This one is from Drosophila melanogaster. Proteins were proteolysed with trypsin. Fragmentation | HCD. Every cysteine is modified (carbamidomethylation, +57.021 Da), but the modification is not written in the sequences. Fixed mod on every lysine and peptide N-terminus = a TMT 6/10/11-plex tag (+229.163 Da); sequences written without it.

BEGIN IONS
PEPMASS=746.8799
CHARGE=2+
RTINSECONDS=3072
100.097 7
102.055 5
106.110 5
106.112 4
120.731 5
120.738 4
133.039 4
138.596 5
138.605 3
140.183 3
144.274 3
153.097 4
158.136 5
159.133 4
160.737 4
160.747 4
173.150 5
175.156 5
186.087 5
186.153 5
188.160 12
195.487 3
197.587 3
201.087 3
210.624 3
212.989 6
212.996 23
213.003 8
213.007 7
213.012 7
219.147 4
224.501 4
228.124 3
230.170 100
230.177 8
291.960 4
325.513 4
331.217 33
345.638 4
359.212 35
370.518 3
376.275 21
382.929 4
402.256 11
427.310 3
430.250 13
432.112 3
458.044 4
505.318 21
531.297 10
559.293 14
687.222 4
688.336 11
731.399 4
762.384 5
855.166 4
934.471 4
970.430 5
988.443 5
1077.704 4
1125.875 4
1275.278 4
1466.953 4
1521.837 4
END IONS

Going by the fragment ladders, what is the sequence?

The precursor's neutral mass is 1491.745 Da, given m/z 746.8799 and charge 2+.

The y ladder begins at 19.018 (water plus a proton) and is read from the C-terminus:
y1 376.275: +357.257 = K(+229.16)
y2 505.318: +129.043 = E
y(n) 934.471: +429.153 = an unresolved gap
From: last y ion; to: whole peptide (MH+); difference: 558.28 = an unresolved gap

From a start of one proton (1.007), the b ions read from the N-terminal end:
b1 359.212: +358.205 = E with the terminal +229.16
b2 430.250: +71.038 = A
b3 559.293: +129.043 = E
b4 688.336: +129.043 = E
b(n) 988.443: +300.107 = possibly H + Y, or N + W
Delta (MH+ - H2O - last b): 486.30 = possibly E + K(+229.16)

Together the steps give EAEE[gap 300.107]EK, with each open stretch written as its mass.

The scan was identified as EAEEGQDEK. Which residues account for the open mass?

300.107 = GQD (calculated 300.107)
Whole peptide: calculated 1491.746 Da, measured 1491.745.

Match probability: 99%
Matched peaks: 376.275 = y1, 505.318 = y2, 934.471 = y6, 359.212 = b1, 430.250 = b2, 559.293 = b3, 688.336 = b4, 988.443 = b7, 970.430 = b7-H2O, 331.217 = a1, 402.256 = a2, 531.297 = a3, 102.055 = immonium E, 230.170 = whole tag